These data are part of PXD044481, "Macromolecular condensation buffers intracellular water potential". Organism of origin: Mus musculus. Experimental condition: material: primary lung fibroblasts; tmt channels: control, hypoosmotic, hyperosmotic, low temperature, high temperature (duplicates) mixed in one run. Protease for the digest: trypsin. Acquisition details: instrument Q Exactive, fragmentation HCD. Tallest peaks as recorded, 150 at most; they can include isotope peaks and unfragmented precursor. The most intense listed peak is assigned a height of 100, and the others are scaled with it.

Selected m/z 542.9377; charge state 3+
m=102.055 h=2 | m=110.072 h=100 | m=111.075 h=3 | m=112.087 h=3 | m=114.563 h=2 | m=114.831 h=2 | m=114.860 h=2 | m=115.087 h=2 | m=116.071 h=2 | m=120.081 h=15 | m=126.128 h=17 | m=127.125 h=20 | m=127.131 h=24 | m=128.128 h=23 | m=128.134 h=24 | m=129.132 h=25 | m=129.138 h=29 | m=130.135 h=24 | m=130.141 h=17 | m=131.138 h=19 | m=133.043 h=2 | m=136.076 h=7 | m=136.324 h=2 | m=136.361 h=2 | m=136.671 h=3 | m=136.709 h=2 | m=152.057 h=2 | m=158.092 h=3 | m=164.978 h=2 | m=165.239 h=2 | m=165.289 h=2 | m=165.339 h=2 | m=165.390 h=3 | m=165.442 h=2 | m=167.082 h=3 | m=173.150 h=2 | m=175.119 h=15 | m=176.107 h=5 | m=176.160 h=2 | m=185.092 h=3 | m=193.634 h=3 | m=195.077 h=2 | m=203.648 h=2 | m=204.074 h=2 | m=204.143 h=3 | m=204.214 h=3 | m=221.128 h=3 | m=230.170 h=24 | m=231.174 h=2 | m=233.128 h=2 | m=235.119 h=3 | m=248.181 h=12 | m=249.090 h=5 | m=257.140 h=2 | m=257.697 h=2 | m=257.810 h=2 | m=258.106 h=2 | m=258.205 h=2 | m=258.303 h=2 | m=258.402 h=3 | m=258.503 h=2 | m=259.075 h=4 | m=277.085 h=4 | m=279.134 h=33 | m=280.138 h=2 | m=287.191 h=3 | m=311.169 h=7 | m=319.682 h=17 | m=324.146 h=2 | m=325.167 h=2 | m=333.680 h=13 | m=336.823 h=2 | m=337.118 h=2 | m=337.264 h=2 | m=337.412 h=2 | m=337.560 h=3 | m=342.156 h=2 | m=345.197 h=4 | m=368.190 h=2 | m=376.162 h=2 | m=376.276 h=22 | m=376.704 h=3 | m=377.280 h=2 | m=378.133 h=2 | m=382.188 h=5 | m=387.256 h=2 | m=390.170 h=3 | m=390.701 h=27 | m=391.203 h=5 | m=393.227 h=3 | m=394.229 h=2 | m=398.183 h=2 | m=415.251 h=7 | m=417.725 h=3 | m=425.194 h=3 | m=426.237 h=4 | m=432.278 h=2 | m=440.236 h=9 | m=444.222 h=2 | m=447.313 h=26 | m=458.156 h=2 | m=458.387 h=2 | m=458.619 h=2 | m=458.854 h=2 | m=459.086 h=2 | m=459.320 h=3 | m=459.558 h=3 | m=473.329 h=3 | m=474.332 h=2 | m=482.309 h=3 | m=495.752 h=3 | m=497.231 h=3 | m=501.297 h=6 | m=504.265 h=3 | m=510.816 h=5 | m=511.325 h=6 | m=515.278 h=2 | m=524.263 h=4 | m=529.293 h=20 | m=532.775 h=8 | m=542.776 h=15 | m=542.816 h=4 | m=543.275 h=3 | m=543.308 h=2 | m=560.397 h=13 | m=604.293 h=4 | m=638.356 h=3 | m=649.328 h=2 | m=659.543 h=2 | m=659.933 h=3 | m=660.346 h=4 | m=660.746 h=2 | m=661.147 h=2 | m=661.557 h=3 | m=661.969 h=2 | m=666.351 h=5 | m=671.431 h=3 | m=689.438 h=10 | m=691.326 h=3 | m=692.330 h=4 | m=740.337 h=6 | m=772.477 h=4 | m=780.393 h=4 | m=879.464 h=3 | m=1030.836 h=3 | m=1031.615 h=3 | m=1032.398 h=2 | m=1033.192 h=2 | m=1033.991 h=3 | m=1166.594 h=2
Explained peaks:
279.134: y2
287.191: b1
415.251: b2
529.293: b3
666.351: b4
333.680: b4++
780.393: b5
390.701: b5++
879.464: b6
440.236: b6++
504.265: b7++
532.775: b8++
398.183: y3-H2O
649.328: b4-NH3
325.167: b4-NH3++
382.188: b5-NH3++
495.752: b7-NH3++
524.263: b8-NH3++
387.256: a2
501.297: a3
638.356: a4
235.119: HP internal
342.156: GFH internal
110.072: imm(H)
120.081: imm(F)
136.076: imm(Y)
230.170: intact tag
126.128: tag reporter
127.125: tag reporter
127.131: tag reporter
128.128: tag reporter
128.134: tag reporter
129.132: tag reporter
129.138: tag reporter
130.135: tag reporter
130.141: tag reporter
131.138: tag reporter
111.075: imm(H) 13C
231.174: intact tag 13C
280.138: y2 13C
391.203: b5++ 13C
ID: [TMT6plex]-GQNHNVQGFHPY 0.99
Mods: a TMT 6/10/11-plex tag on the N-terminus; Chemical formula: C70[13C]4H104N21[15N]O20; Monoisotopic mass: 1625.7902 Da; Precursor error: +0.7 ppm; Matched intensity: 58%; Cleavages seen: 9 of 11; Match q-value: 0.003; Stretches of unproven order: F9-H10, P11-Y12